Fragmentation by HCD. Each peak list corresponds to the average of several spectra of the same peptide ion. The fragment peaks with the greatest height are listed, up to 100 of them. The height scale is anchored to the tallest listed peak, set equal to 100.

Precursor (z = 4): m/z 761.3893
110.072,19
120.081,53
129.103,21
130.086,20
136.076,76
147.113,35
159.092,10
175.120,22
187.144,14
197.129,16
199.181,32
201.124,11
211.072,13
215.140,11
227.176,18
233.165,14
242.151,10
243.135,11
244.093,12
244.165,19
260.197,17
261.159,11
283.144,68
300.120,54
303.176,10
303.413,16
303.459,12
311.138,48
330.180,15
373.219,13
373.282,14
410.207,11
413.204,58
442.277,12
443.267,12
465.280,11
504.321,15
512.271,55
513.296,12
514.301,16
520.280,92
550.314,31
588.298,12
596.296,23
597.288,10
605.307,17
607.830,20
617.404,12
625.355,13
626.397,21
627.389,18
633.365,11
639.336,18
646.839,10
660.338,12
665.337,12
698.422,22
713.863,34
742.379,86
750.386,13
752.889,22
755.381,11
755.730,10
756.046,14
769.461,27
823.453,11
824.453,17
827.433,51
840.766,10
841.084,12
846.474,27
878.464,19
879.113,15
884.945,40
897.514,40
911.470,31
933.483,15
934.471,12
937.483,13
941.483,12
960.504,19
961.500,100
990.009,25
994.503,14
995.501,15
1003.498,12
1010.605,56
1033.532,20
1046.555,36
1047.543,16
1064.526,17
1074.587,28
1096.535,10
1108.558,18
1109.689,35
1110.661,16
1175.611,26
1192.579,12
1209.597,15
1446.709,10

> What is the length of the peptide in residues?
27 residues.

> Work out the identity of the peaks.
ion	m/z
y1	175.120
y2	303.176
y9(2+)	550.314
y10(2+)	607.830
y11(2+)	665.337
y12(2+)	713.863
y13(2+)	742.379
y15(2+)	827.433
y16(2+)	884.945
y17(2+)	941.483
y18(2+)	990.009
y18(3+)	660.338
y19(2+)	1033.532
y23(3+)	840.766
y24(3+)	878.464
y25(3+)	911.470
y26(3+)	960.504
b2	311.138
b3	410.207
b9	1064.526
b13	1446.709
a2	283.144
int(SPLD)	413.204
imm(H)	110.072
imm(F)	120.081
imm(Y)	136.076

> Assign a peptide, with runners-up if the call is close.
YFVLM[Oxidation]GHLSPLDGIGPDDIGLDRLEQR
Certainty: 99%